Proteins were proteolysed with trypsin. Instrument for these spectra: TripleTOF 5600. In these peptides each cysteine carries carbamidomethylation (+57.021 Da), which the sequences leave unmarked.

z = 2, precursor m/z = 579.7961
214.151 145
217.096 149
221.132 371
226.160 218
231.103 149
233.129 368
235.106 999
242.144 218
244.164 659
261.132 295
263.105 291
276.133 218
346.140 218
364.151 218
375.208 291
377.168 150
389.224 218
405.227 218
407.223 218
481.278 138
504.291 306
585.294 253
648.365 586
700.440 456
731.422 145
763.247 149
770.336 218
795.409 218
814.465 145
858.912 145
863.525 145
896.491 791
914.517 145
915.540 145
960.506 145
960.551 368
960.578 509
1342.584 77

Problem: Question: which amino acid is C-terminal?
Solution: Lysine (K).

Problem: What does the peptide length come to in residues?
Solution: Number of residues: 9.

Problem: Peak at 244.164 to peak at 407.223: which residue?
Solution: Gap: 163.059 | Match: tyrosine (Y) | Residue mass: 163.063

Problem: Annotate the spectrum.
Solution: a2 235.106; y2 244.164; b2 263.105; b3-H2O 346.140; b3 364.151; y3 407.223; y5 648.365; y7 896.491

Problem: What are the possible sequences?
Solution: DFTFQLYPK
Conf.: firm
Other possibilities: nothing close

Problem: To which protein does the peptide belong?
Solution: Cholesterol 24-hydroxylase (A0A8C7M655), residues 245 to 253; the same sequence is also encoded elsewhere (other genes: 19).

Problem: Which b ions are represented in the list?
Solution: b2 and b3.

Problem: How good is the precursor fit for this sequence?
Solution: The computed m/z is 579.7951; the error is therefore +1.7 ppm.

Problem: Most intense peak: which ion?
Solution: The ion observed at m/z 235.106 is a2. It represents the first 2 residues (DF), charge 1+, minus CO.